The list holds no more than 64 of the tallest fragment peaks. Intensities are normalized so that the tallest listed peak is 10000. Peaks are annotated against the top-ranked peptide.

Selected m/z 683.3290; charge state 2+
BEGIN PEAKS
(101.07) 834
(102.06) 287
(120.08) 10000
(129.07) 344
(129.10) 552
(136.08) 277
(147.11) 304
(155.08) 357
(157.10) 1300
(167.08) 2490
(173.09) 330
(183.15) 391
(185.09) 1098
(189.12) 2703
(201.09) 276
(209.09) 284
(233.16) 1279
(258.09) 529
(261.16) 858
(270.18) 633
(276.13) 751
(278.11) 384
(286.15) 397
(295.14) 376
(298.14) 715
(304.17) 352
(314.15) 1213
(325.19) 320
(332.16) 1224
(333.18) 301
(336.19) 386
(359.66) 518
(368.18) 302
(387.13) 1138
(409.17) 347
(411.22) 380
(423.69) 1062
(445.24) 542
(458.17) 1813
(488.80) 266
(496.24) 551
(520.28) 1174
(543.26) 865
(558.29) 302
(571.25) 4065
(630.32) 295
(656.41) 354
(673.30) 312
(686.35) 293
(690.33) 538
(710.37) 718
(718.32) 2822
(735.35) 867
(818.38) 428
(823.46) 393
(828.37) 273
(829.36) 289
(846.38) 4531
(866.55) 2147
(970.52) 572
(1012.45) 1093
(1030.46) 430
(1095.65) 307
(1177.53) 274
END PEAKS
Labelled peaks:
101.07,Imm-Q
102.06,Imm-E
120.08,Imm-F
157.10,PS-CO internal
167.08,PS-H2O internal
173.09,EA-CO internal
185.09,PS internal
189.12,y2
201.09,EA internal
233.16,LF-CO internal
258.09,b2
261.16,LF internal
276.13,FQ internal
298.14,PEA internal
314.15,PSF-H2O internal
332.16,PSF internal
336.19,y3
387.13,b3
411.22,PEAL internal
445.24,PSFL internal
458.17,b4
520.28,y5
543.26,a5
558.29,PEALF internal
571.25,b5
630.32,y6-H2O
686.35,PEALFQ internal
690.33,a6
718.32,b6
818.38,a7
828.37,b7-H2O
846.38,b7
1012.45,b9-H2O
1030.46,b9
1177.53,b10
Proposed peptide: C[Carbamidomethyl]PEALFQPSFLG (confidence 45%) or C[Carbamidomethyl]PEAIFQPSFLG (confidence 45%) or C[Carbamidomethyl]PEALFQPSFIG (confidence 10%)

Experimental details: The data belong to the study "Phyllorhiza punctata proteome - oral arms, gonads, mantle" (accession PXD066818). Experimental condition: organism: Phyllorhiza punctata; material: mantle; setting: aquarium-maintained adults. Cleaved with trypsin. Recorded on Q Exactive HF.